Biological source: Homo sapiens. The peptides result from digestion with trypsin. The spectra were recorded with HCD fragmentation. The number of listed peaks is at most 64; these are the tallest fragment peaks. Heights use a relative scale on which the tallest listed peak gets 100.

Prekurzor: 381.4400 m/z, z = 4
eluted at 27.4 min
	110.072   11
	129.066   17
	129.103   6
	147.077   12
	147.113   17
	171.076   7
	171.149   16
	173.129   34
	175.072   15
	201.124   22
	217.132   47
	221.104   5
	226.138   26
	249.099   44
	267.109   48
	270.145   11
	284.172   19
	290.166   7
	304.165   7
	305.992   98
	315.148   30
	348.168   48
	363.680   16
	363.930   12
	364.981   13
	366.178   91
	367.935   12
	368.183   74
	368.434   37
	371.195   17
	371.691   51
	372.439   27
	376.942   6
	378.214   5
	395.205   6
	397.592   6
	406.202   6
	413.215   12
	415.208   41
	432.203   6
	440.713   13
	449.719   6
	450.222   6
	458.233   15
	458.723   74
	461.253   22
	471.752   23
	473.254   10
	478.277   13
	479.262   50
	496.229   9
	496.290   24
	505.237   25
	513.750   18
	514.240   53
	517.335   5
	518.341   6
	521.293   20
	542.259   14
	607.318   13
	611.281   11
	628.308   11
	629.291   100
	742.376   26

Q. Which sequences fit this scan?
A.
#1 EHVLQSSLSQ(+0.98)EHK, 90%

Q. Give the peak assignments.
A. y1 147.11 | y2 284.17 | y3 413.22 | y4 542.26 | y5 629.29 | y5 2+ 315.15 | y6 742.38 | y6 2+ 371.69 | y7 2+ 415.21 | y8 2+ 458.72 | b2 267.11 | b3 366.18 | b4 479.26 | b5 607.32 | b5 2+ 304.17 | y1-H2O 129.10 | y3-H2O 395.21 | y5-H2O 611.28 | y7-H2O 2+ 406.20 | y8-H2O 2+ 449.72 | y9-H2O 2+ 513.75 | y9-NH3 2+ 514.24 | b2-H2O 249.10 | b3-H2O 348.17 | b4-H2O 461.25 | precursor-H2O 4+ 376.94 | internal SS-CO 147.08 | internal SL-CO 173.13 | internal SS 175.07 | internal SL 201.12 | internal HVLQ 478.28 | imm. H 110.07 | y8-H2O 2+ isotope 450.22